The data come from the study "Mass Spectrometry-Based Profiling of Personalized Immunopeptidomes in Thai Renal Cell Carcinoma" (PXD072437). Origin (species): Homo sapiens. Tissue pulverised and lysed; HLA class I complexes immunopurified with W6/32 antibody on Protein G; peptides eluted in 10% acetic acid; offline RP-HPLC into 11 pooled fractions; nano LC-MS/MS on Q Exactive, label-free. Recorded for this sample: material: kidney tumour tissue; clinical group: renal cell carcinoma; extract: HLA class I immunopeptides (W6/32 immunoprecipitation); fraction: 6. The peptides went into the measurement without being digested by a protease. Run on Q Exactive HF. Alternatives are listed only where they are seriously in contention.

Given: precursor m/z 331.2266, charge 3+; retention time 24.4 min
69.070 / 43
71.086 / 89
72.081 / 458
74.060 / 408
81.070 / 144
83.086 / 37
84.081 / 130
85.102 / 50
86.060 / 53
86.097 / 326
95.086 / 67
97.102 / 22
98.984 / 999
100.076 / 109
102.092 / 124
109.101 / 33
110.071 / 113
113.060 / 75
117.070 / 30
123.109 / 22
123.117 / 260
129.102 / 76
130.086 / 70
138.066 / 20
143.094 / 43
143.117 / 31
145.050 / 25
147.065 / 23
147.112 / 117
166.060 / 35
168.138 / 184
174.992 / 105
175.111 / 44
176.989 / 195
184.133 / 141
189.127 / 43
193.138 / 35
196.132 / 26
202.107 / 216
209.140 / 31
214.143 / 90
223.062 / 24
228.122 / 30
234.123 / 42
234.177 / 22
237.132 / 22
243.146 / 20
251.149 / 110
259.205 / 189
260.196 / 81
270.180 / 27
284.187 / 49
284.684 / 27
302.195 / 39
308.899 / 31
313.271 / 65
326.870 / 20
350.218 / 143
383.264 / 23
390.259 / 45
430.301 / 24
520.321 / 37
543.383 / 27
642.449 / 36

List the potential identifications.
1) VLHVLGILK - 0.99

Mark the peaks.
mz,ion
72.081,imm V
74.060,y1++
86.097,imm L/I
350.218,b3
84.081,imm K-NH3
147.112,y1
110.071,imm H
260.196,y2
129.102,y1-H2O
130.086,y1-NH3
390.259,y7++
642.449,y6
543.383,y5
270.180,internal VLG
430.301,y4
383.264,internal VLGI

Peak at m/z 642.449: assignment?
m/z 642.449 represents y6, namely the last 6 residues (VLGILK), charge 1+.

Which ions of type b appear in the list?
b3.